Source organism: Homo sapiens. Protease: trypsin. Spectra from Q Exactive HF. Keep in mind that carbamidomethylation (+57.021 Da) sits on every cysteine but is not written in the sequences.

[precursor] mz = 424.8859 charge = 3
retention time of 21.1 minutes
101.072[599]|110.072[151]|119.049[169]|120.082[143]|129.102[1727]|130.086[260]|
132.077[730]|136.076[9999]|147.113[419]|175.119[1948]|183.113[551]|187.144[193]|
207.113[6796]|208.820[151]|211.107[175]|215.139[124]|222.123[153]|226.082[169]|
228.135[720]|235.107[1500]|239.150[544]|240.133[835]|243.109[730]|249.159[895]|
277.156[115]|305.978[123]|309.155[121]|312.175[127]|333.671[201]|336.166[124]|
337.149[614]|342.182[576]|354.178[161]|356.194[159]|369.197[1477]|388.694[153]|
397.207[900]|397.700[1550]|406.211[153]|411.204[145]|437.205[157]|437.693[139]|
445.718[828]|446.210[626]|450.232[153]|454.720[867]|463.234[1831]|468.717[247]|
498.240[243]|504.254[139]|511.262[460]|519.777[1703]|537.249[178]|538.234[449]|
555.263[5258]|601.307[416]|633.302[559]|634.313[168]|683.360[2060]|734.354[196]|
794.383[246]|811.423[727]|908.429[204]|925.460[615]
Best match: AYLNQKGEGHR, very high
Modifications: none
Theoretical neutral mass: 1271.6371 Da
Precursor mass error: -1.0 ppm
Share of listed intensity explained: 80%
Cleavages seen: 10 of 10
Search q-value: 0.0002
Protein match: Glycine dehydrogenase (decarboxylating), mitochondrial (GLDC, P23378)
Location: 631-641
Protein's organism: Homo sapiens
Order not shown by the fragments: none
Assignments: immonium Q (101.072), immonium H (110.072), immonium Y (136.076), y1 (175.119), a2 (207.113), LN internal (228.135), b2 (235.107), NQ internal (243.109), YL-CO internal (249.159), YL internal (277.156), y8 3+ (309.155), y2 (312.175), y6-NH3 2+ (333.671), y6 2+ (342.182), LNQ internal (356.194), y3 (369.197), y7-H2O 2+ (397.207), y7-NH3 2+ (397.700), y7 2+ (406.211), y8-NH3 2+ (454.720), y8 2+ (463.234), y4 (498.240), y9-NH3 2+ (511.262), y9 2+ (519.777), y5-H2O (537.249), y5-NH3 (538.234), y5 (555.263), y10 2+ (601.307), y6 (683.360), y7-NH3 (794.383), y7 (811.423), y8-NH3 (908.429), y8 (925.460)